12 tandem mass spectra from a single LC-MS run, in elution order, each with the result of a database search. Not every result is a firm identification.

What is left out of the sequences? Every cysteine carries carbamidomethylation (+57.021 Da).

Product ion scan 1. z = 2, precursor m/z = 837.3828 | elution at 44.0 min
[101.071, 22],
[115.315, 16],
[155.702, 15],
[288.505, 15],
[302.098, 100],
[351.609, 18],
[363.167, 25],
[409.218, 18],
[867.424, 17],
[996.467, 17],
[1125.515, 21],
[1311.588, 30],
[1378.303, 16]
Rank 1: YAQWEESQKDYAR (confidence 0.90)
Error: +1.7 ppm; Matched intensity: 45%; Observed mass: 1672.751 Da; Residues whose order the peaks leave open: Y1-Q3, S7-D10, Y11-R13
Peak labels: 101.071 [imm Q] | 363.167 [b3] | 409.218 [y3] | 867.424 [y7] | 996.467 [y8] | 1125.515 [y9] | 1311.588 [y10]

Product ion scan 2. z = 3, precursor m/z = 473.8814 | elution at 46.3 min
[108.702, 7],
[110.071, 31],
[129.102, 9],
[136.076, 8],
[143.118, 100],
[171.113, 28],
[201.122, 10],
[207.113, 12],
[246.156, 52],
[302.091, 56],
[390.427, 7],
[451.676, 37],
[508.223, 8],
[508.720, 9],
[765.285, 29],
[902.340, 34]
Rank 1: GLAYLHEDCDAR (confidence 0.90)
Error: -1.8 ppm; Matched intensity: 77%; Observed mass: 1418.622 Da; Residues whose order the peaks leave open: G1-L2, A3-Y4, E7-D10, A11-R12
Peak labels: 110.071 [imm H] | 136.076 [imm Y] | 143.118 [a2] | 171.113 [b2] | 246.156 [y2] | 451.676 [y7²⁺] | 508.223 [y8²⁺] | 508.720 [y8²⁺ isotope] | 765.285 [y6] | 902.340 [y7]

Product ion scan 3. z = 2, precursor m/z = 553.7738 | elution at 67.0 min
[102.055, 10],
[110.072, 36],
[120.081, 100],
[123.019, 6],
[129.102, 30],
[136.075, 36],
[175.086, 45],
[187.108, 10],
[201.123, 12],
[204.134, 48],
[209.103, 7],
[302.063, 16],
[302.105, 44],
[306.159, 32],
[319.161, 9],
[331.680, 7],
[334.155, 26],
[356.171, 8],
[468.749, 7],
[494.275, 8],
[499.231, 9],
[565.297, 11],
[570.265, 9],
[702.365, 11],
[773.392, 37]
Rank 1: FWAHFVDGK (confidence 0.99)
Error: -1.3 ppm; Matched intensity: 65%; Observed mass: 1105.533 Da; Residues whose order the peaks leave open: F1-W2, F5-V6, G8-K9
Peak labels: 110.072 [imm H] | 120.081 [imm F] | 129.102 [y1-H2O] | 187.108 [y2-NH3] | 204.134 [y2] | 209.103 [AH internal] | 306.159 [a2] | 319.161 [y3] | 334.155 [b2] | 356.171 [AHF internal] | 499.231 [HFVD internal] | 565.297 [y5] | 702.365 [y6] | 773.392 [y7]

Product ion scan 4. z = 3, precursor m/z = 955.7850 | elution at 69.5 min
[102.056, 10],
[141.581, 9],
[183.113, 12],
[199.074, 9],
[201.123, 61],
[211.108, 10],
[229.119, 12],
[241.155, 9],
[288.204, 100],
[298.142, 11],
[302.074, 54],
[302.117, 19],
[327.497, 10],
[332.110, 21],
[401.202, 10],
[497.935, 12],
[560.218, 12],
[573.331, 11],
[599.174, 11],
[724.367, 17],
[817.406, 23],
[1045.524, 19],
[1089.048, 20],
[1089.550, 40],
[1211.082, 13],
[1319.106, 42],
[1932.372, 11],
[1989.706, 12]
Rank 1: EVSEDESSQQLSVNSVSDRTDGLDIR (confidence 0.90)
Error: +2.1 ppm; Matched intensity: 70%; Observed mass: 2864.333 Da; Residues whose order the peaks leave open: E1-V2, S3-E4, S8-L11, S12-V13, N14-D21, G22-D24, I25-R26
Peak labels: 102.056 [a1] | 201.123 [a2] | 211.108 [b2-H2O] | 229.119 [b2] | 288.204 [y2] | 298.142 [b3-H2O] | 332.110 [SED internal] | 560.218 [b5] | 573.331 [y5] | 724.367 [y13²⁺] | 817.406 [y15²⁺] | 1045.524 [y19²⁺] | 1089.048 [y20²⁺] | 1089.550 [y20²⁺ isotope] | 1211.082 [y22²⁺] | 1319.106 [y24²⁺]

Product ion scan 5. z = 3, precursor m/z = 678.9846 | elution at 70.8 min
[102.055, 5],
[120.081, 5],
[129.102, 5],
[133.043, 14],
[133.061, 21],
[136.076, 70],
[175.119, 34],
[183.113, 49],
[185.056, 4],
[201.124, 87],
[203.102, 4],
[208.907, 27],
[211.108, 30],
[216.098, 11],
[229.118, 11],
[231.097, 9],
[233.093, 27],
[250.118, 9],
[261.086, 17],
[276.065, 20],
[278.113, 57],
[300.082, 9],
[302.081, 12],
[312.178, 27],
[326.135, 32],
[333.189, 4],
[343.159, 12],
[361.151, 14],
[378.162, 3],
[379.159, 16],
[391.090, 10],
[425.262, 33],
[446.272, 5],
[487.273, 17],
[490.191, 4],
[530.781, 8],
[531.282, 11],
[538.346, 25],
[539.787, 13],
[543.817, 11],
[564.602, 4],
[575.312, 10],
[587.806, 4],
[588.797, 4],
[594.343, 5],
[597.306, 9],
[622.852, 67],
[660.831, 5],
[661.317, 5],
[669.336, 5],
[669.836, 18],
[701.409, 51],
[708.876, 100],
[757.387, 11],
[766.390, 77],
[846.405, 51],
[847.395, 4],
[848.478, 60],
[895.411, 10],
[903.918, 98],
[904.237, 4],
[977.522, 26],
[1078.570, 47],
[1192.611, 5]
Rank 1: EVDCDGDGTIRLEELASR (confidence 0.99)
Error: -0.2 ppm; Matched intensity: 49%; Observed mass: 2033.932 Da; Residues whose order the peaks leave open: E1-V2, G6-D7, R11-E13, A16-S17
Peak labels: 102.055 [a1] | 133.043 [imm C(cam)] | 175.119 [y1] | 201.124 [a2] | 211.108 [b2-H2O] | 229.118 [b2] | 276.065 [DC internal] | 326.135 [b3-H2O] | 333.189 [y3] | 391.090 [DCD internal] | 446.272 [y4] | 487.273 [y8²⁺] | 543.817 [y9²⁺] | 564.602 [y15³⁺] | 575.312 [y5] | 594.343 [y10²⁺] | 622.852 [y11²⁺] | 708.876 [y13²⁺] | 757.387 [y14-H2O²⁺] | 766.390 [y14²⁺] | 846.405 [y15²⁺] | 895.411 [y16-NH3²⁺] | 903.918 [y16²⁺]

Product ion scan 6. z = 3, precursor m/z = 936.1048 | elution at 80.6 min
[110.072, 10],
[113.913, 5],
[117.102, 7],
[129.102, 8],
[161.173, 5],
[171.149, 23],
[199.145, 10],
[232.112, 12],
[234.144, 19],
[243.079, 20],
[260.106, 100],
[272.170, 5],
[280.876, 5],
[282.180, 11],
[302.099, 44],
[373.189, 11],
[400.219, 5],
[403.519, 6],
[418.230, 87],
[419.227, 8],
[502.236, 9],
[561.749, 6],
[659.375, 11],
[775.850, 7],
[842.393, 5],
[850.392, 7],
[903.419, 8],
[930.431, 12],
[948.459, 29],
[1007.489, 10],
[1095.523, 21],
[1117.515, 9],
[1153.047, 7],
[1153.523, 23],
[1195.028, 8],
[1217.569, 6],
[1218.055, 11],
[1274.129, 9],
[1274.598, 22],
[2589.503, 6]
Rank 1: VCIEAGYHVLDESTHFSSDLQPSSK (confidence 0.90)
Error: +0.4 ppm; Matched intensity: 61%; Observed mass: 2805.293 Da; Residues whose order the peaks leave open: V1-C2, G6-Y7, V9-H15, S17-D19, L20-Q21, P22-S23, S24-K25
Peak labels: 110.072 [imm H] | 129.102 [y1-H2O] | 232.112 [a2] | 234.144 [y2] | 260.106 [b2] | 373.189 [b3] | 400.219 [y4-H2O] | 418.230 [y4] | 502.236 [b4] | 659.375 [y6] | 930.431 [b8] | 948.459 [y9] | 1007.489 [y18²⁺] | 1095.523 [y10] | 1117.515 [y20²⁺] | 1153.047 [y21²⁺] | 1195.028 [b21²⁺] | 1217.569 [y22²⁺] | 1274.129 [y23²⁺]

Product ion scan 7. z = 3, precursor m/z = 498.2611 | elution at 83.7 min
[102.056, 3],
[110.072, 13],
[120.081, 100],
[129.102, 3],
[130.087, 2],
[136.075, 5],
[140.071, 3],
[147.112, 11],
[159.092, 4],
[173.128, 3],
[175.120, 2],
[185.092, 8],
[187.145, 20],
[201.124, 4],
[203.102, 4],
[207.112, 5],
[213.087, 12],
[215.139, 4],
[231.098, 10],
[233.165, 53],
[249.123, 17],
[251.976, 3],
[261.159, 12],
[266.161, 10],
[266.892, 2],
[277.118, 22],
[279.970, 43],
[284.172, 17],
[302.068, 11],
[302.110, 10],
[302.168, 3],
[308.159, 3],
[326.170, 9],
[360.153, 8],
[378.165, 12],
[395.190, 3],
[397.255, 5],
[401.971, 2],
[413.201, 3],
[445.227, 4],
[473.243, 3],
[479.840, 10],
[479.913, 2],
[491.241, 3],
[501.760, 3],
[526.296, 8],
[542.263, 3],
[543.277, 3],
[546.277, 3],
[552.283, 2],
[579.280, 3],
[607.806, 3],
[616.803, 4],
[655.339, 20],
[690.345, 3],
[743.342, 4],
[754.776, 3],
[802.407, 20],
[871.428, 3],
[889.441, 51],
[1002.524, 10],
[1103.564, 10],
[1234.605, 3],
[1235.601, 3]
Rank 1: LFETISFEELHK (confidence 0.99)
Error: +0.4 ppm; Matched intensity: 76%; Observed mass: 1491.761 Da; Residues whose order the peaks leave open: none
Peak labels: 102.056 [imm E] | 110.072 [imm H] | 120.081 [imm F] | 129.102 [y1-H2O] | 130.087 [y1-NH3] | 147.112 [y1] | 173.128 [IS-CO internal] | 187.145 [TI-CO internal] | 201.124 [IS internal] | 203.102 [ET-CO internal] | 213.087 [ET-H2O internal] | 215.139 [TI internal] | 231.098 [ET internal] | 233.165 [a2] | 249.123 [FE-CO internal] | 261.159 [b2] | 266.161 [y2-H2O] | 277.118 [FE internal] | 284.172 [y2] | 302.168 [TIS internal] | 360.153 [FET-H2O internal] | 378.165 [FET internal] | 397.255 [y3] | 445.227 [y7²⁺] | 473.243 [b4-H2O] | 501.760 [y8²⁺] | 526.296 [y4] | 543.277 [y9-H2O²⁺] | 552.283 [y9²⁺] | 607.806 [y10-H2O²⁺] | 616.803 [y10²⁺] | 655.339 [y5] | 690.345 [y11²⁺] | 802.407 [y6] | 871.428 [y7-H2O] | 889.441 [y7] | 1002.524 [y8] | 1103.564 [y9]

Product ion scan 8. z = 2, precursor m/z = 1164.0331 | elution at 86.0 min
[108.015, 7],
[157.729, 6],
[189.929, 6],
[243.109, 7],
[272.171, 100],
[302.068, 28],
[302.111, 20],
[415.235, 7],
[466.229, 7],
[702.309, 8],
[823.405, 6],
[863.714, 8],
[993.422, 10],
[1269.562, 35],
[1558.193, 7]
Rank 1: LDIPSAWQM[+15.9949]PQGGIDEGEDPR (confidence 0.60); something unlisted (confidence 0.40)
Observed mass: 2326.052 Da
Peak labels: 243.109 [QGG internal] | 272.171 [y2] | 702.309 [y6] | 993.422 [y18²⁺] | 1269.562 [y12]

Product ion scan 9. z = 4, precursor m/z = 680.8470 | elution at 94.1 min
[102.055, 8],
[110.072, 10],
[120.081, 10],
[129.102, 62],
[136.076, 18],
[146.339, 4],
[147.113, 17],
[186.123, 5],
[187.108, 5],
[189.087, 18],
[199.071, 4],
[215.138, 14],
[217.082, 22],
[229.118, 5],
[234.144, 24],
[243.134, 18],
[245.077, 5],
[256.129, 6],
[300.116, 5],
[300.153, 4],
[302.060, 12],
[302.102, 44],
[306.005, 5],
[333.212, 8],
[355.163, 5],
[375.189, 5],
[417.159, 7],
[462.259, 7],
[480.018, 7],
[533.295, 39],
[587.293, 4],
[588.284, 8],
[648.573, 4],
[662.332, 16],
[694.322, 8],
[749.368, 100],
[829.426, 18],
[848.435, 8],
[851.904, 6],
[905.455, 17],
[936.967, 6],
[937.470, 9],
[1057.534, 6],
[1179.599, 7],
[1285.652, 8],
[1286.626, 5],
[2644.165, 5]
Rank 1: IEKLESELDEVKECLGVSEAEVSK (confidence 0.99)
Error: +4.2 ppm; Matched intensity: 74%; Observed mass: 2719.359 Da; Residues whose order the peaks leave open: I1-E2, L4-E7, L8-D9, E10-V11, K12-C14
Peak labels: 102.055 [imm E] | 129.102 [y1-H2O] | 147.113 [y1] | 187.108 [VS internal] | 189.087 [ES-CO internal] | 199.071 [ES-H2O internal] | 215.138 [a2] | 217.082 [ES internal] | 229.118 [LD internal] | 234.144 [y2] | 243.134 [b2] | 245.077 [DE internal] | 300.153 [AEV internal] | 333.212 [y3] | 375.189 [y7²⁺] | 417.159 [SEAE internal] | 462.259 [y4] | 533.295 [y5] | 588.284 [y21⁴⁺] | 662.332 [y6] | 749.368 [y7] | 829.426 [b7] | 848.435 [y8] | 851.904 [b14²⁺] | 905.455 [y9] | 936.967 [b16²⁺] | 937.470 [y17-H2O²⁺] | 1057.534 [b9] | 1285.652 [b11]

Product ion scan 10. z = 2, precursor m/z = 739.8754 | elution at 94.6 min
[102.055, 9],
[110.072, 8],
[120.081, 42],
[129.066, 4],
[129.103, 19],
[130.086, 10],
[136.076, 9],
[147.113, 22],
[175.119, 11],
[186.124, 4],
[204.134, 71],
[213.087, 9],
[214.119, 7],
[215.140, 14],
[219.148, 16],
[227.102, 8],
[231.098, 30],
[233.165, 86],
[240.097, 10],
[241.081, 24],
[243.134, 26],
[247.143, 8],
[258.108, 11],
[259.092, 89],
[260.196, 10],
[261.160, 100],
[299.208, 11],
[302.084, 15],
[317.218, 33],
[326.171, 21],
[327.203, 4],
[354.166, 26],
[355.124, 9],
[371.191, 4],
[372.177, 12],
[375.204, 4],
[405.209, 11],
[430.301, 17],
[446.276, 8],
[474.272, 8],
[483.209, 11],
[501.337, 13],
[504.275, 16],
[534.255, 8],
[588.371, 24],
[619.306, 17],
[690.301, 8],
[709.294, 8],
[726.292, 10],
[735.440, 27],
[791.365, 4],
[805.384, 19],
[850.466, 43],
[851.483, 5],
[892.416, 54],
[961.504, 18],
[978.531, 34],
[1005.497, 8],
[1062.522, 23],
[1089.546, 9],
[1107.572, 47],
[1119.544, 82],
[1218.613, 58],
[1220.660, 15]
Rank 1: EEIEQDFSALIGK (confidence 0.99)
Error: +4.2 ppm; Matched intensity: 52%; Observed mass: 1477.736 Da; Residues whose order the peaks leave open: none
Peak labels: 102.055 [a1] | 120.081 [imm F] | 129.103 [y1-H2O] | 130.086 [y1-NH3] | 147.113 [y1] | 186.124 [y2-H2O] | 204.134 [y2] | 215.140 [EI-CO internal] | 231.098 [a2] | 240.097 [EQ-H2O internal] | 241.081 [b2-H2O] | 243.134 [EI internal] | 258.108 [EQ internal] | 259.092 [b2] | 299.208 [y3-H2O] | 317.218 [y3] | 354.166 [b3-H2O] | 371.191 [IEQ internal] | 372.177 [b3] | 430.301 [y4] | 483.209 [b4-H2O] | 501.337 [y5] | 588.371 [y6] | 726.292 [b6-H2O] | 735.440 [y7] | 850.466 [y8] | 961.504 [y9-NH3] | 978.531 [y9] | 1107.572 [y10] | 1220.660 [y11]

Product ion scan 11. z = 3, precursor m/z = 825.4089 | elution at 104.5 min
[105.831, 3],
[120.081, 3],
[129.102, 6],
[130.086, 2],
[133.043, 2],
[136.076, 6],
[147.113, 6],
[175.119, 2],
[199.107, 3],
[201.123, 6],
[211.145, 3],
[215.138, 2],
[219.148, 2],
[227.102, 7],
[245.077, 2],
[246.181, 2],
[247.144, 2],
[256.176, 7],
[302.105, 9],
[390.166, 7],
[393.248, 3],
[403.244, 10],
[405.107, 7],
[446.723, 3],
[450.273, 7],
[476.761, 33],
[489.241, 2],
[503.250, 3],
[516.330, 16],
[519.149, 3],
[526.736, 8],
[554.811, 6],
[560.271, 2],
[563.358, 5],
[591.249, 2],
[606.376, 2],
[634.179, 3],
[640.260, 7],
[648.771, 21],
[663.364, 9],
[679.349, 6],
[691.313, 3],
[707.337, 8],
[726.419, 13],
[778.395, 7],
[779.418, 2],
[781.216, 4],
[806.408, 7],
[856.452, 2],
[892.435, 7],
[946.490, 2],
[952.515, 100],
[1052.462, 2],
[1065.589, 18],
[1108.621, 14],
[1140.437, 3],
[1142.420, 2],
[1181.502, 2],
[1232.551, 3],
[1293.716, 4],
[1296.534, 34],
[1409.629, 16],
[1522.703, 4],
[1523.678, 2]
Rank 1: RVFIM[+15.9949]DNCEDIIPEYLGFVK (confidence 0.99)
Error: +1.1 ppm; Matched intensity: 83%; Observed mass: 2473.205 Da; Residues whose order the peaks leave open: R1-V2, P13-E14
Peak labels: 120.081 [b2-NH3²⁺] | 129.102 [y1-H2O] | 130.086 [y1-NH3] | 133.043 [imm C(cam)] | 136.076 [imm Y] | 147.113 [y1] | 199.107 [PE-CO internal] | 211.145 [IP internal] | 219.148 [VF-CO internal] | 227.102 [PE internal] | 245.077 [ED internal] | 246.181 [y2] | 247.144 [VF internal] | 256.176 [b2] | 390.166 [PEY internal] | 393.248 [y3] | 403.244 [b3] | 405.107 [CED internal] | 446.723 [b7²⁺] | 450.273 [y4] | 476.761 [y8²⁺] | 503.250 [IPEY internal] | 516.330 [b4] | 519.149 [DNCE internal] | 526.736 [b8²⁺] | 560.271 [PEYLG internal] | 563.358 [y5] | 640.260 [b10-NH3²⁺] | 648.771 [b10²⁺] | 663.364 [b5] | 707.337 [PEYLGF internal] | 726.419 [y6] | 778.395 [b6] | 892.435 [b7] | 952.515 [y8] | 1052.462 [b8] | 1065.589 [y9] | 1181.502 [b9] | 1293.716 [y11] | 1296.534 [b10] | 1409.629 [b11] | 1522.703 [b12]

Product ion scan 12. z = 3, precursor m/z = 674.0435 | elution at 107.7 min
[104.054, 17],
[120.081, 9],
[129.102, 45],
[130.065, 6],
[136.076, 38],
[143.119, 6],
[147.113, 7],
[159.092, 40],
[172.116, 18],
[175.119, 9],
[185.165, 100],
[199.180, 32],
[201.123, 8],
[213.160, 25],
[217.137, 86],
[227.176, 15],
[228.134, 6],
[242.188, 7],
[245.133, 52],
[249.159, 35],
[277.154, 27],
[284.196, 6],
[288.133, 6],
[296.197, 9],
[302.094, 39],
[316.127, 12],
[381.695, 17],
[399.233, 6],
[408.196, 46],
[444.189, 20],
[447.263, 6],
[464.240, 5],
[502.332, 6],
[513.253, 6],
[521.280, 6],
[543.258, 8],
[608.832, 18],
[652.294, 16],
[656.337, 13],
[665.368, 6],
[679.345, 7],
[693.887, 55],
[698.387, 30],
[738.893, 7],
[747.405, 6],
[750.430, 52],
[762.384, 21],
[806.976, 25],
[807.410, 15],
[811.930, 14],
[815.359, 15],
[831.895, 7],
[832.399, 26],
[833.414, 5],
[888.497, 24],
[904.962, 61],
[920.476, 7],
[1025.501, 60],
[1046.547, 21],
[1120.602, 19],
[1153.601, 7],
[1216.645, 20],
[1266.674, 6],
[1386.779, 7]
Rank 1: MLYIIGLGLGDEKDITLR (confidence 0.99)
Error: +0.6 ppm; Matched intensity: 37%; Observed mass: 2019.109 Da; Residues whose order the peaks leave open: M1-L2, G8-L9, G10-D14, I15-L17
Peak labels: 104.054 [imm M] | 136.076 [imm Y] | 175.119 [y1] | 217.137 [a2] | 228.134 [GLG internal] | 245.133 [b2] | 284.196 [IIG internal] | 408.196 [b3] | 447.263 [YIIG internal] | 502.332 [y4] | 521.280 [b4] | 608.832 [y11²⁺] | 665.368 [y12²⁺] | 693.887 [y13²⁺] | 750.430 [y14²⁺] | 806.976 [y15²⁺] | 888.497 [y16²⁺] | 1046.547 [y9] | 1216.645 [y11] | 1386.779 [y13]
Probable co-eluting peptide: LVWEQVLKPLYGMTTDK/3 at m/z 674.36, with 147.113 [y1] | 213.160 [b2] | 652.294 [y6] | 656.337 [b5] | 815.359 [y7] | 1025.501 [y9] | 1153.601 [y10] | 1266.674 [y11]

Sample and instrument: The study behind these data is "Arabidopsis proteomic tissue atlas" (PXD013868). Organism: Arabidopsis thaliana. Experimental condition: strain: Columbia-0; genotype: wild type. Proteins were proteolysed with trypsin. Fragment spectra were generated by HCD and measured on Q Exactive HF.